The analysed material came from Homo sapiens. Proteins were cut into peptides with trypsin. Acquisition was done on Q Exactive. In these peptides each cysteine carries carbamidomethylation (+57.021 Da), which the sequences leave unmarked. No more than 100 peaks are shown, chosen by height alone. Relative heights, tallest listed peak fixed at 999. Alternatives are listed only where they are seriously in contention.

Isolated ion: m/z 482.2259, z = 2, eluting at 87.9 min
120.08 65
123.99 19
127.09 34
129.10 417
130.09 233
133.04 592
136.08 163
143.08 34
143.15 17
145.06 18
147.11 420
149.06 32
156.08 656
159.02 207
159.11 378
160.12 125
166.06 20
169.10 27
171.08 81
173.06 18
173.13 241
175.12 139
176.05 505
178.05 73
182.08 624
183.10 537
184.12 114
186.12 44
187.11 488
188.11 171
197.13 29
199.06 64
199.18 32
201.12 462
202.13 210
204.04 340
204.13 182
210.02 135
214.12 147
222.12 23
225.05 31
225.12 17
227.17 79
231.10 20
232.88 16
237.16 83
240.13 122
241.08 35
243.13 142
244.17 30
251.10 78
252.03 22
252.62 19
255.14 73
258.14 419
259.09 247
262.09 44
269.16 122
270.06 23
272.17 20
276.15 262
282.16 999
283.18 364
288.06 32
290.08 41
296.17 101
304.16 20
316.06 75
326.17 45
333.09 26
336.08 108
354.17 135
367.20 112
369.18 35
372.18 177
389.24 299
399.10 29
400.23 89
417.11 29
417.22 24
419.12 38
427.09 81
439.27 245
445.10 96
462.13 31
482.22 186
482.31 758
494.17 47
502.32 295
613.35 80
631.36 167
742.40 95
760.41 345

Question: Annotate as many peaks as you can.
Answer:
y1 +K 147.11
y2 +E 276.15
y3 +L 389.24
y4 +L 502.32
y5 +E 631.36
y6 +E 760.41
b1 +(+43.01)-C 204.04
b2 +E 333.09
b3 +E 462.13
y1-H2O 129.10
y1-NH3 130.09
y2-H2O 258.14
y5-H2O 613.35
y6-H2O 742.40
a1 176.05
p^2+ 482.22
internal-EEL-H2O 354.17
internal-EEL 372.18
immonium C(cam) 133.04

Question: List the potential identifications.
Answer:
1. (+43.01)-CEELLEK, probability 0.90

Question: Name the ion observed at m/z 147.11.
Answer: The signal at m/z 147.11 is annotated y1: the last residue (K), charge 1+.

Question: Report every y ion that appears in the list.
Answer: y1, y2, y3, y4, y5 and y6.

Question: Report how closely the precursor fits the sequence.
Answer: Theoretical m/z 482.2262; mass error -0.7 ppm.

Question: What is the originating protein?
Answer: Core histone macro-H2A.1 (MACROH2A1, O75367), residues 283 to 289; the same sequence is also encoded elsewhere (other genes: 1).